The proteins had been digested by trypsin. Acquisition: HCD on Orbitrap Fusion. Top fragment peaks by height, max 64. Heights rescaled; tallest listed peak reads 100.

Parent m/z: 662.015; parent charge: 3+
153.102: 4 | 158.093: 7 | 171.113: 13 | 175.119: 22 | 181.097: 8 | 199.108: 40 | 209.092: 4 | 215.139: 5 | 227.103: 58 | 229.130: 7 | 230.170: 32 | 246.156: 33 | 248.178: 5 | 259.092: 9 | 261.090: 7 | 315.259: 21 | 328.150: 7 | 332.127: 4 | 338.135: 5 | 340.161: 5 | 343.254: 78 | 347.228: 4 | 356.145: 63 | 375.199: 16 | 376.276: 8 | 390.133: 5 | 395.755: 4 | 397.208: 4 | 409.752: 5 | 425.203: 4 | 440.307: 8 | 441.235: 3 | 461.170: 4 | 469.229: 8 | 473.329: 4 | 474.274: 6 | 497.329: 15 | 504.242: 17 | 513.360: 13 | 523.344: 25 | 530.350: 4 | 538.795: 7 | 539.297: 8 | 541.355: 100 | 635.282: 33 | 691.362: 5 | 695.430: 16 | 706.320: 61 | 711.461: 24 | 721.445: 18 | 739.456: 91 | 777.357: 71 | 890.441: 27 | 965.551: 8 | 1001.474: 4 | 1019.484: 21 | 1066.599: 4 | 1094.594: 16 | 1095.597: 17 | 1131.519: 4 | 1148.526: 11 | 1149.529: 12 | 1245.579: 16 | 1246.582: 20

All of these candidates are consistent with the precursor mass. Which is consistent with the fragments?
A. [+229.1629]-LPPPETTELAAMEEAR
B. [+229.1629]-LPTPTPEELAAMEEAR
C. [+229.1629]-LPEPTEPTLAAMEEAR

It is B, [+229.1629]-LPTPTPEELAAMEEAR.

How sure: near certain, 99%
Peak labels:
* 158.093 = y1-NH3
* 171.113 = internal PT-CO
* 175.119 = y1
* 181.097 = internal PT-H2O
* 199.108 = internal PT
* 209.092 = internal PE-H2O
* 227.103 = internal PE
* 229.130 = y2-NH3
* 230.170 = intact tag
* 246.156 = y2
* 259.092 = internal EE
* 261.090 = internal ME
* 315.259 = a1
* 328.150 = internal TPE
* 332.127 = internal AME
* 338.135 = internal PEE-H2O
* 343.254 = b1
* 356.145 = internal PEE
* 375.199 = y3
* 390.133 = internal MEE
* 397.208 = internal PTPT
* 425.203 = internal PTPE
* 440.307 = b2
* 461.170 = internal AMEE
* 469.229 = internal PEEL
* 504.242 = y4
* 513.360 = a3
* 523.344 = b3-H2O
* 541.355 = b3
* 635.282 = y5
* 706.320 = y6
* 711.461 = a5
* 721.445 = b5-H2O
* 739.456 = b5
* 777.357 = y7
* 890.441 = y8
* 965.551 = b7
* 1001.474 = y9-H2O
* 1019.484 = y9
* 1066.599 = a8
* 1094.594 = b8
* 1095.597 = b8 iso1
* 1148.526 = y10
* 1149.529 = y10 iso1
* 1245.579 = y11
* 1246.582 = y11 iso1